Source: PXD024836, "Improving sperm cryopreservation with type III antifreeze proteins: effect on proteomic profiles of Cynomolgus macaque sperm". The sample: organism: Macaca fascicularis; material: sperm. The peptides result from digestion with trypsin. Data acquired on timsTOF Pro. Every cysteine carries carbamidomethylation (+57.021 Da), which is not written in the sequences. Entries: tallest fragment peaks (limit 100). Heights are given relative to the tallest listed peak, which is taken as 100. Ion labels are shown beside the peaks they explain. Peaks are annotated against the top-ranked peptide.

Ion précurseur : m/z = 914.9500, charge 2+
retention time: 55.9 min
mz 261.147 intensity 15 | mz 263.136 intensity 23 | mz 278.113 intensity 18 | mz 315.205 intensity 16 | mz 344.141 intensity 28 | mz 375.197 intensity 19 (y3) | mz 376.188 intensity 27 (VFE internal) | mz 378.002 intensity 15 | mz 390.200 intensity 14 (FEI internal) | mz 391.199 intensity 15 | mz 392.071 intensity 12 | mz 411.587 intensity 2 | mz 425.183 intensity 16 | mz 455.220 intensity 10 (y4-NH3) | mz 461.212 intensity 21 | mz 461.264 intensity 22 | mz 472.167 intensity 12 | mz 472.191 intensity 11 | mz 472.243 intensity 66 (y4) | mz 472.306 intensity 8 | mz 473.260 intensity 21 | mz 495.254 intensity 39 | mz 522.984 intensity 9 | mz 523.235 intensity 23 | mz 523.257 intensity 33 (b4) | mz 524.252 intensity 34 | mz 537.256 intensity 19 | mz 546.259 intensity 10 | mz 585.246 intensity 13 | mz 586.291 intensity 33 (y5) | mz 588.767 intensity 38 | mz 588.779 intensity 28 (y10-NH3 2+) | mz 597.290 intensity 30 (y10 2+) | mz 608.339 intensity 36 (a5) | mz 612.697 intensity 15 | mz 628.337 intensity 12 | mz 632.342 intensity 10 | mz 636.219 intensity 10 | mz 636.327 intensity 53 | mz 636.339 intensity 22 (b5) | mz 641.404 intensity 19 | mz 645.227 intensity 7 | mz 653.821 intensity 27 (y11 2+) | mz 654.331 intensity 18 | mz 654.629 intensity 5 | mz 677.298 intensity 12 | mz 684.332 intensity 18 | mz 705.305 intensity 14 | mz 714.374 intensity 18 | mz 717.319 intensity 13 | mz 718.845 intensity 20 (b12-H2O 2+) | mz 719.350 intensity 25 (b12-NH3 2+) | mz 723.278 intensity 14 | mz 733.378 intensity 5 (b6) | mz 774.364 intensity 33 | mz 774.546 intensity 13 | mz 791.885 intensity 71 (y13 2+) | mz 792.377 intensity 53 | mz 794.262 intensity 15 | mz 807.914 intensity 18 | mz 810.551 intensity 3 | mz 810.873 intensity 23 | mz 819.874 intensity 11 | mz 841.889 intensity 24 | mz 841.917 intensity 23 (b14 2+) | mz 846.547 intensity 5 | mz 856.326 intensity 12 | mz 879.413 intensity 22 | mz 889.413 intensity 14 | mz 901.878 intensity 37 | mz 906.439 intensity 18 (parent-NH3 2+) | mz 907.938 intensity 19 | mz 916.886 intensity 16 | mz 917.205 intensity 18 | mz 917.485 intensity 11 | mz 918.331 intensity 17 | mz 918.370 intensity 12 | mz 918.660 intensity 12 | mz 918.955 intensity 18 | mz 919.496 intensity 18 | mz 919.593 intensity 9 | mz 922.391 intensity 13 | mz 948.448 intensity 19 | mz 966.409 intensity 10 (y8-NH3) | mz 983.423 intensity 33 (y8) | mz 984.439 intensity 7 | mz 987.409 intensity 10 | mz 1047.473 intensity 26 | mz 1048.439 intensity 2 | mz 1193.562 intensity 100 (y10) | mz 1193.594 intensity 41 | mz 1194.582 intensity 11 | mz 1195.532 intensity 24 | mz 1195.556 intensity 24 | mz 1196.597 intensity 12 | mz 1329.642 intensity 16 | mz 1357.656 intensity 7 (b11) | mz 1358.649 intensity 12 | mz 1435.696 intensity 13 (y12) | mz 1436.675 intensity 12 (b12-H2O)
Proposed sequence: FVFEIPLHEMNPNNK [high]
Elemental formula: C84H125N21O23S; Theoretical neutral mass: 1827.8978 Da; Backbone bonds with an ion: 10 of 14; Measured neutral mass: 1827.885 Da; Stretches of unproven order: F1-V2, H8-M10